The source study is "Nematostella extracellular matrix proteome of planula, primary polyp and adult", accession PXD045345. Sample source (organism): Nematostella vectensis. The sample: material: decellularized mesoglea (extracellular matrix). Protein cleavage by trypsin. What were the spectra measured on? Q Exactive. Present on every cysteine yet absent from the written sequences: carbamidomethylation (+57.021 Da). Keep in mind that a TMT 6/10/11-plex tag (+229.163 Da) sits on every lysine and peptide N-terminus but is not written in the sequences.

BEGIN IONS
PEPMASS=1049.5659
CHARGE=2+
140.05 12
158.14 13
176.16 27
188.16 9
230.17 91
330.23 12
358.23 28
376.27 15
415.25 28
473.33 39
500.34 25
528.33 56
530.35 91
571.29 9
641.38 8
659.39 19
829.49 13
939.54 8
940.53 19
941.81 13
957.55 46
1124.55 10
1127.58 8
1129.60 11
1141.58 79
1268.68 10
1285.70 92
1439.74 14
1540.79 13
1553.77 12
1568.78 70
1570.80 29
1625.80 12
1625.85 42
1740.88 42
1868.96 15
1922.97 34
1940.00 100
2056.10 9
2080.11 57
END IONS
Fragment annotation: 230.17 [tag ion] | 330.23 [a(1)] | 358.23 [b(1)] | 376.27 [y(1)] | 415.25 [b(2)] | 473.33 [y(2)] | 500.34 [a(3)] | 528.33 [b(3)] | 530.35 [y(3)] | 571.29 [b(9)^2+] | 641.38 [b(4)] | 659.39 [y(4)] | 829.49 [y(6)] | 939.54 [y(7)-18] | 940.53 [y(7)-17] | 957.55 [y(7)] | 1124.55 [b(9)-17] | 1129.60 [y(9)] | 1141.58 [b(9)] | 1268.68 [y(10)-17] | 1285.70 [y(10)] | 1439.74 [b(12)] | 1540.79 [a(13)] | 1553.77 [y(13)-17] | 1568.78 [b(13)] | 1570.80 [y(13)] | 1625.80 [b(14)]
Best hit: QGLP[Oxidation]GDRGDQGLEGPK
Match confidence: 65%
Precursor neutral mass: 2097.117 Da